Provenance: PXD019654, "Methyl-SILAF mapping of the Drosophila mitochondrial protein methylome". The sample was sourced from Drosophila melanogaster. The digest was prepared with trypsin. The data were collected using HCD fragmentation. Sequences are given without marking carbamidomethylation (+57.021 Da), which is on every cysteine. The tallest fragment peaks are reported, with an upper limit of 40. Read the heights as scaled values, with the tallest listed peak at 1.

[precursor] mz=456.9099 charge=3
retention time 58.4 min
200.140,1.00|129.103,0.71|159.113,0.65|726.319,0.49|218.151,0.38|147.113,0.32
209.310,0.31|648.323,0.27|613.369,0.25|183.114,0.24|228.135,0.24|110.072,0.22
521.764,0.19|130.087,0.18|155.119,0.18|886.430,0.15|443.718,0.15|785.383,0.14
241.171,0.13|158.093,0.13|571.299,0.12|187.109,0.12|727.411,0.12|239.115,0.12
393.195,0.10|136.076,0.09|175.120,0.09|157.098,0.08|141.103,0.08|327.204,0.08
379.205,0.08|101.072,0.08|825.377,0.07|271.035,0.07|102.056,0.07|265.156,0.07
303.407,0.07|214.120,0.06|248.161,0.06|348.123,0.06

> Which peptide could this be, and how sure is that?
1. NLVGVTHTEAEAK: 0.99

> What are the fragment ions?
147.113 = y(1), 218.151 = y(2), 648.323 = y(6), 785.383 = y(7), 393.195 = y(7)^2, 886.430 = y(8), 443.718 = y(8)^2, 521.764 = y(10)^2, 571.299 = y(11)^2, 228.135 = b(2), 327.204 = b(3), 129.103 = y(1)-H2O, 130.087 = y(1)-NH3, 200.140 = a(2), 157.098 = internal VG, 239.115 = internal TH, 102.056 = imm(E), 110.072 = imm(H)

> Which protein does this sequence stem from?
Cytochrome c1, heme protein, mitochondrial (Cyt-c1, Q9VRL0), residues 115 to 127.

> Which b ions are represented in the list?
b2 and b3.

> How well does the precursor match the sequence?
Compared with the calculated m/z (456.9088), the error amounts to +2.5 ppm.

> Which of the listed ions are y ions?
y1, y2, y6, y7, y8, y10 and y11.